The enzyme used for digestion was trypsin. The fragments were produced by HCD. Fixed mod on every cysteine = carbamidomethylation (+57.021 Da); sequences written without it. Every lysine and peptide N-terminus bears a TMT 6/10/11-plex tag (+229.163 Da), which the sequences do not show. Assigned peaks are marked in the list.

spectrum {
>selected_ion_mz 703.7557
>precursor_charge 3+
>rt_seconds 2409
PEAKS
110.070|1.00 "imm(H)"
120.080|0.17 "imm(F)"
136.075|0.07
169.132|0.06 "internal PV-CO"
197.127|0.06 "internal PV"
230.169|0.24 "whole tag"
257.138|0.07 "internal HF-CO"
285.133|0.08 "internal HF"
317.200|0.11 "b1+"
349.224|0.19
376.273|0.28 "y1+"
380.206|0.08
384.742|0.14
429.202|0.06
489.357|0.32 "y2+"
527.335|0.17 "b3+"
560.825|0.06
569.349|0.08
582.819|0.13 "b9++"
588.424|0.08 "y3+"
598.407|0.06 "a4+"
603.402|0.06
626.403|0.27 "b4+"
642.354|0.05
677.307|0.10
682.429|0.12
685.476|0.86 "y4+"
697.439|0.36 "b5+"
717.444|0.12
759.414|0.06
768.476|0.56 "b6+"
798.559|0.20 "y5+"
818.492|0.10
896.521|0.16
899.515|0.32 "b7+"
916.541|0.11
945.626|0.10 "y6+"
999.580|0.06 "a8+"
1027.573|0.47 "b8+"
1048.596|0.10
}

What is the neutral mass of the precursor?
2108.245 Da [(m/z − 1.00728) × 3].

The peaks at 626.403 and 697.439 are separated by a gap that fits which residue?
The gap equals 71.036 and corresponds to alanine (A), which has a residue mass of 71.037.

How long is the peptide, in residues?
The peptide is 15 residues long.

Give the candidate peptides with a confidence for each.
SPLVAAMQHFLPVLK
Assignment confidence: confident, 99%
Runners-up: nothing close

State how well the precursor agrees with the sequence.
Theoretical m/z = 703.7601, thus error = -6.3 ppm.